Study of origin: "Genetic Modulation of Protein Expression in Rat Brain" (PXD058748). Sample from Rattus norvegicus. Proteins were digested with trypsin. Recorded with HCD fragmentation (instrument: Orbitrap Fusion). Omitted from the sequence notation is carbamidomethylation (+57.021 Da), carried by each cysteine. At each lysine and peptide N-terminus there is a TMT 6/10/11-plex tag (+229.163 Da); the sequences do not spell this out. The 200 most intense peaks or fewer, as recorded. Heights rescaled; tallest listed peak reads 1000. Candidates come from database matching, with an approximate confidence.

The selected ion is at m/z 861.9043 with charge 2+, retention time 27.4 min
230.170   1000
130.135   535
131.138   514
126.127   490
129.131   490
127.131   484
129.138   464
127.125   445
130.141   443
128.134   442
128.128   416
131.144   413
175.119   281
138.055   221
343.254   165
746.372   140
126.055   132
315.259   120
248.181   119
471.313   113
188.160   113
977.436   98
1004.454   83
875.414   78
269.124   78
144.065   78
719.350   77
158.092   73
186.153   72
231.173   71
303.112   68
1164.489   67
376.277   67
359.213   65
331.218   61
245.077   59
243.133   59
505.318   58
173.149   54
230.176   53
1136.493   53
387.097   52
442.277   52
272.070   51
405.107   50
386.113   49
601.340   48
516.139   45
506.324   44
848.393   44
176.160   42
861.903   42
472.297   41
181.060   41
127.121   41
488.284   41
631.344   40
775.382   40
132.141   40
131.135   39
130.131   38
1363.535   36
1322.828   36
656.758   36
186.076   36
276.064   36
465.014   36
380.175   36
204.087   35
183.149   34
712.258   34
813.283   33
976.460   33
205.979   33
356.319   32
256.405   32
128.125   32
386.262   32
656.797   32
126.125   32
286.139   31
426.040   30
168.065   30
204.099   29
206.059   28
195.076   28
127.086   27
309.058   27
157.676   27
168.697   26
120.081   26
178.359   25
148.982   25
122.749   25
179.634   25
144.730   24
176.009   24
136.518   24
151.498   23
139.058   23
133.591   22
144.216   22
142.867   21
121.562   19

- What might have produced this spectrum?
  LQCDEECAALER
How sure: 99%

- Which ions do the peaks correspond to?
  whole tag 230.170
reporter ion 130.135
reporter ion 131.138
reporter ion 126.127
reporter ion 129.131
reporter ion 127.131
reporter ion 129.138
reporter ion 127.125
reporter ion 130.141
reporter ion 128.134
reporter ion 128.128
reporter ion 131.144
y1 175.119
b1 343.254
b4 746.372
a1 315.259
b2 471.313
y8 977.436
b6 1004.454
b5 875.414
y6 719.350
y1-NH3 158.092
whole tag M+1 231.173
CAA internal 303.112
b7 1164.489
a7 1136.493
CDE-H2O internal 387.097
CDE internal 405.107
y7 848.393
precursor++ 861.903
reporter ion 127.121
y4 488.284
b3 631.344
reporter ion M+1 132.141
reporter ion 131.135
reporter ion 130.131
y11-NH3 1363.535
a6 976.460
reporter ion 128.125
reporter ion 126.125

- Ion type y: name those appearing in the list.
  y1, y4, y6, y7 and y8.

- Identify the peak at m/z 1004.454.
  What appears at m/z 1004.454 is b6, namely the first 6 residues (LQCDEE), charge 1+.